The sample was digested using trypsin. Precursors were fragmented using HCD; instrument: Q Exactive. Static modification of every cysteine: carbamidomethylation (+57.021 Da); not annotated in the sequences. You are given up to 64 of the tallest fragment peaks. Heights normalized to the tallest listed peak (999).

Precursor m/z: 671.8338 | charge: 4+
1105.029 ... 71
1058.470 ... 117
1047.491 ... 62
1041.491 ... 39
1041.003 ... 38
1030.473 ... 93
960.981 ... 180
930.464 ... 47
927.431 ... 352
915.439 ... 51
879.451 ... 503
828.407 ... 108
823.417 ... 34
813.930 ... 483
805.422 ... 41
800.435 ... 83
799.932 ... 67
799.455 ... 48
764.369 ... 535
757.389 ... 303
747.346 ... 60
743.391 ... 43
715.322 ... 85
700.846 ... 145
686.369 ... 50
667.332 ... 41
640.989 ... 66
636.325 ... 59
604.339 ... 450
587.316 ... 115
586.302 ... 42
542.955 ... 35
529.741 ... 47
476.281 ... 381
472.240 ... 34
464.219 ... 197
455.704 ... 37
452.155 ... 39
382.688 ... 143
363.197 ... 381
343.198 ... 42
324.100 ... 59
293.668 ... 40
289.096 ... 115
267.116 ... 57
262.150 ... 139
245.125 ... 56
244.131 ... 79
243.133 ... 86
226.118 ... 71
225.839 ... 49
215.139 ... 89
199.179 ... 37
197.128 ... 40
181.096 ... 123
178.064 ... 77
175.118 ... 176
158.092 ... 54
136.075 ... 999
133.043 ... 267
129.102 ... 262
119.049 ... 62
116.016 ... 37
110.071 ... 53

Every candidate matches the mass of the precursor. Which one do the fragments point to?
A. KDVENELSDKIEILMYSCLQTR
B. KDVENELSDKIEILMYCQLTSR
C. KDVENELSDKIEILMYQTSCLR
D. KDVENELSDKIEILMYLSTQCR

Selected: B, KDVENELSDKIEILMYCQLTSR.

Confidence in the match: 0.99
Peak labels: imm(C(cam)) = 133.043, imm(Y) = 136.075, y1-NH3 = 158.092, y1 = 175.118, int(LT-H2O) = 197.128, int(LT) = 215.139, b2-H2O = 226.118, int(EL) = 243.133, b2 = 244.131, y2-NH3 = 245.125, y2 = 262.150, int(CQ) = 289.096, y5-H2O^2 = 293.668, int(YC) = 324.100, b3 = 343.198, y3 = 363.197, y6^2 = 382.688, y7-NH3^2 = 455.704, y7^2 = 464.219, b4 = 472.240, y4 = 476.281, y8^2 = 529.741, b14^3 = 542.955, y5-NH3 = 587.316, y5 = 604.339, b11^2 = 636.325, b16^3 = 640.989, p-H2O^4 = 667.332, b12^2 = 700.846, b6 = 715.322, y6-NH3 = 747.346, b13^2 = 757.389, y6 = 764.369, b14-NH3^2 = 805.422, b14^2 = 813.930, b7 = 828.407, b15^2 = 879.451, b8 = 915.439, y7 = 927.431, b16^2 = 960.981, b9 = 1030.473, b17^2 = 1041.003, y8 = 1058.470, b18^2 = 1105.029